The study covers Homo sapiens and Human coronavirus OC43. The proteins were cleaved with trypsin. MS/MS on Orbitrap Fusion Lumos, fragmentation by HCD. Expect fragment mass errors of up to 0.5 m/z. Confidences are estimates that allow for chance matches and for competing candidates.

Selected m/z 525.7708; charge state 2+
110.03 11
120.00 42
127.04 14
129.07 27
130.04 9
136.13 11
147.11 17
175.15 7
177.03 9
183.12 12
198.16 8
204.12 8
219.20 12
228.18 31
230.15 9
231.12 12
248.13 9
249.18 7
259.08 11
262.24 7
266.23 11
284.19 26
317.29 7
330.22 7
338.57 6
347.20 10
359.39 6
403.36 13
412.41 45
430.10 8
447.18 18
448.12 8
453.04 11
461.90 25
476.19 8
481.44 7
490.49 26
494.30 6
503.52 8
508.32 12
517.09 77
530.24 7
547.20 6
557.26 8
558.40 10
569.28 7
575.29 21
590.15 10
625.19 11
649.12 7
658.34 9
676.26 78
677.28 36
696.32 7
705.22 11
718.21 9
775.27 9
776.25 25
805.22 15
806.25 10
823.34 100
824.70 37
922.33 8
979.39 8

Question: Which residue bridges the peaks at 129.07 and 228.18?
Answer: A residue mass of 99.07, that of valine (V), matches the observed gap of 99.11.

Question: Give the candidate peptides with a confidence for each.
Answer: AGVFTQYHK
Confidence: confident, 99%
Not ruled out: none found

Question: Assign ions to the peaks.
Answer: y1 147.11, y2 284.19, y3 447.18, y4 575.29, y5 676.26, y6 823.34, y6²⁺ 412.41, y7²⁺ 461.90, y8 979.39, y8²⁺ 490.49, b2 129.07, b3 228.18, b5 476.19, y2-H2O 266.23, y4-H2O 557.26, y5-H2O 658.34, y8-H2O²⁺ 481.44, a4 347.20, prec-H2O²⁺ 517.09, immonium H 110.03, immonium F 120.00, immonium Y 136.13, y5 isotope 677.28

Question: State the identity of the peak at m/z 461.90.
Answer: m/z 461.90 is due to y7²⁺, that is, the last 7 residues (VFTQYHK), charge 2+.

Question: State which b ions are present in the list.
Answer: b2, b3 and b5.